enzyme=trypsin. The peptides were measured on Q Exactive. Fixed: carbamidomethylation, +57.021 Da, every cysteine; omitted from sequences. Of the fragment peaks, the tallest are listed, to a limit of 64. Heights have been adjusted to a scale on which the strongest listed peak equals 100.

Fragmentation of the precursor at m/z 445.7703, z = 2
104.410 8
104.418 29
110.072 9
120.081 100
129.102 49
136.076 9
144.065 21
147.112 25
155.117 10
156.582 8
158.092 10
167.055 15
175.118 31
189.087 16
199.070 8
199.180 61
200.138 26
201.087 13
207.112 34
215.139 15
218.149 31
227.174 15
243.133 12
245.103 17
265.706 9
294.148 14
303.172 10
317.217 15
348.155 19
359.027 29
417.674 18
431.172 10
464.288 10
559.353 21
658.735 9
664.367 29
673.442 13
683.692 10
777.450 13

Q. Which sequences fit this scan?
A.
#1 ILEAFVAK (99%)

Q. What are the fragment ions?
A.
120.081	imm(F)
129.102	y1-18
147.112	y1
199.180	a2
200.138	y2-18
218.149	y2
227.174	b2
317.217	y3
348.155	int EAF
464.288	y4
664.367	y6
777.450	y7

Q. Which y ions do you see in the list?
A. y1, y2, y3, y4, y6 and y7.

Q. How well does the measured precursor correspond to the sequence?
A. Referenced to the computed m/z of 445.7709, the error is -1.4 ppm.

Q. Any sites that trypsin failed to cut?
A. None were missed.

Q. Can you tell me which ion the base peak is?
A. The signal at m/z 120.081 corresponds to imm(F), namely the immonium ion of phenylalanine.